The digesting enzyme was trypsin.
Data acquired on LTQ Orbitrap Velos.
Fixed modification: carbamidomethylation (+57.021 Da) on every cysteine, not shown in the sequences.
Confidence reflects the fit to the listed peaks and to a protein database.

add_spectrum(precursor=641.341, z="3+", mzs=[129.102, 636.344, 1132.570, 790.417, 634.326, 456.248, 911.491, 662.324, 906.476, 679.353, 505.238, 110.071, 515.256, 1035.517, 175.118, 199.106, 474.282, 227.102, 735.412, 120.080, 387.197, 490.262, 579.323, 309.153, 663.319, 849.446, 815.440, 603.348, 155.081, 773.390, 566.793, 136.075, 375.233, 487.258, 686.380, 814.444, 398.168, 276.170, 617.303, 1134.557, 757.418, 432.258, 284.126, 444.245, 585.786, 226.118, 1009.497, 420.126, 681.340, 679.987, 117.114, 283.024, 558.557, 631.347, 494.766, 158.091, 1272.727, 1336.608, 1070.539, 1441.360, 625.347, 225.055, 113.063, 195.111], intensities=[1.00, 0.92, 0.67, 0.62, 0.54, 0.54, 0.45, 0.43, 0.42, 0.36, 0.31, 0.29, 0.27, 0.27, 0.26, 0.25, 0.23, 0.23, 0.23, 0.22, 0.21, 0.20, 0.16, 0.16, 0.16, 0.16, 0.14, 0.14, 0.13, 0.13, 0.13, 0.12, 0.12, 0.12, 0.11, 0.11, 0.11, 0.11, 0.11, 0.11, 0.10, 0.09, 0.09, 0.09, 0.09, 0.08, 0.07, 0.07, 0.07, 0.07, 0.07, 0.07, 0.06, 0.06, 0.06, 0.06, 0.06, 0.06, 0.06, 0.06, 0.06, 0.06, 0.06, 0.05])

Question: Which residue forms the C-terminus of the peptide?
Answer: Arginine, symbol R.

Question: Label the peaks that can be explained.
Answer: y1 +R 175.118 | y3 +SL 375.233 | y4 +G 432.258 | y5 +F 579.323 | y6 +G 636.344 | y7 +V 735.412 | y9 +GN 906.476 | y10 +E 1035.517 | y11 +P 1132.570 | y11(2+) 566.793 | b3 +RTE 387.197 | b4 +Q 515.256 | b5 +F 662.324 | b6 +K 790.417 | y1-NH3 158.091 | b6-NH3 773.390 | a4 487.258 | a5 634.326 | internal PE-CO 199.106 | internal PE 227.102 | internal FK 276.170 | internal PEGN 398.168 | F immonium 120.080

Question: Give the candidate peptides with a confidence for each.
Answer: RTEQFKPEGNVGFGSLR (confidence 90%)

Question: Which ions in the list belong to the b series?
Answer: b3, b4, b5 and b6.